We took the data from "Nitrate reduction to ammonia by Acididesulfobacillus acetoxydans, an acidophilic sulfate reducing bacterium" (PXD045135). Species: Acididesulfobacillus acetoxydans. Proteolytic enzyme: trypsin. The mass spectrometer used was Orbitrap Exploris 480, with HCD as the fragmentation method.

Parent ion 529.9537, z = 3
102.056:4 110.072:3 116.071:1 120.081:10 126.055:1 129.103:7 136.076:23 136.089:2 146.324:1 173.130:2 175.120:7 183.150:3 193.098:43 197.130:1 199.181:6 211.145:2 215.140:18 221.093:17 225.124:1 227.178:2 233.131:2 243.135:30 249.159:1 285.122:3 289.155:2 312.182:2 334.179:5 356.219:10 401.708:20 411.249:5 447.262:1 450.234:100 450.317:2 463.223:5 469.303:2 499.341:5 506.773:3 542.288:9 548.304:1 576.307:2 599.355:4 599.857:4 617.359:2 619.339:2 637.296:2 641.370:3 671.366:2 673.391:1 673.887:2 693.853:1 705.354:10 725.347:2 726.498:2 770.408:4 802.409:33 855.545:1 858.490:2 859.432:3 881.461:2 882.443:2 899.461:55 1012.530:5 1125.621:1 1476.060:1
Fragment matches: 102.06 Imm-E, 110.07 Imm-H, 136.08 Imm-Y, 175.12 y1, 183.15 int(LP-CO), 193.10 a2, 199.18 int(IL-CO), 211.15 int(LP), 215.14 int(LE-CO), 221.09 b2, 225.12 int(LE-H2O), 227.18 int(IL), 243.14 int(LE), 312.18 y2, 334.18 b3, 356.22 int(LEI), 401.71 y6^2, 411.25 y3, 450.23 y7^2, 463.22 b4, 469.30 int(LEIL), 506.77 y8^2, 542.29 y4, 576.31 b5, 705.35 y5, 725.35 int(PPYMVH), 802.41 y6, 882.44 y7-NH3, 899.46 y7, 1125.62 y9
Candidate peptides:
- GYLEILPPYMVHR [0.99]
Elemental formula: C75H114N18O18S
Monoisotopic mass: 1586.8279 Da
Mass error: +7.1 ppm
Matched intensity: 83%
Bonds covered: 11 of 12
Protein match: Serine--tRNA ligase (serS, A0A8S0W1T1)
Position in protein: 188-200
Precursor neutral mass: 1586.839 Da
Stretches of unproven order: G1-Y2
Apparently also in the isolation window: LRLEEEFGGEVEKVPVKR (4+, m/z 529.30): 499.34 y4, 641.37 b5, 726.50 y6, 770.41 b6, 855.55 y7